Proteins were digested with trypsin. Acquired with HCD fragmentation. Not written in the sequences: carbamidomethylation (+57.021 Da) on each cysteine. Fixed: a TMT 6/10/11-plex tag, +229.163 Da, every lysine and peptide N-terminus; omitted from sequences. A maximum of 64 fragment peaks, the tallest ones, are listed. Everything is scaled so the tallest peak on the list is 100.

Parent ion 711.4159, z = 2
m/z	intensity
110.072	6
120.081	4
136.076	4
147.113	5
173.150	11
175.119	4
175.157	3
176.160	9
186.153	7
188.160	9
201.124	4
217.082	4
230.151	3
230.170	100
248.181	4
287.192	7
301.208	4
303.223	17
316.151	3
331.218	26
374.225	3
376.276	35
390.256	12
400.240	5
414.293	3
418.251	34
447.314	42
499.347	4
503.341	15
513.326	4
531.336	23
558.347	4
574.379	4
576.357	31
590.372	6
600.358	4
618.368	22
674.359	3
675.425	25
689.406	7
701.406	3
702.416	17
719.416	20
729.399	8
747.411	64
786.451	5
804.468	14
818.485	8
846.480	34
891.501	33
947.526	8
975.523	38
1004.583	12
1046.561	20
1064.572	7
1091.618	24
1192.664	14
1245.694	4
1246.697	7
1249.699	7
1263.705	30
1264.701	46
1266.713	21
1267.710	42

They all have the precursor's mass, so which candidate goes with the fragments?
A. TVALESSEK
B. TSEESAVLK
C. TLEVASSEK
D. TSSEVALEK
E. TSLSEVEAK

TSLSEVEAK, choice E. Counting the matched b and y ions gives 4 for A, 6 for B, 4 for C, 6 for D and 16 for E.

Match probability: 99%
What each peak is: 230.170 = intact tag | 747.411 = b5 | 447.314 = y2 | 975.523 = b7 | 376.276 = y1 | 846.480 = b6 | 418.251 = b2 | 891.501 = y6 | 576.357 = y3 | 331.218 = b1 | 675.425 = y4 | 1091.618 = y8 | 531.336 = b3 | 618.368 = b4 | 1046.561 = b8 | 719.416 = a5 | 303.223 = a1 | 702.416 = precursor-H2O++ | 503.341 = a3 | 804.468 = y5 | 390.256 = a2 | 1004.583 = y7 | 818.485 = a6 | 729.399 = b5-H2O | 947.526 = a7 | 590.372 = a4 | 400.240 = b2-H2O | 786.451 = y5-H2O | 217.082 = internal SE | 201.124 = internal SL | 513.326 = b3-H2O | 600.358 = b4-H2O | 558.347 = y3-H2O | 316.151 = internal SEV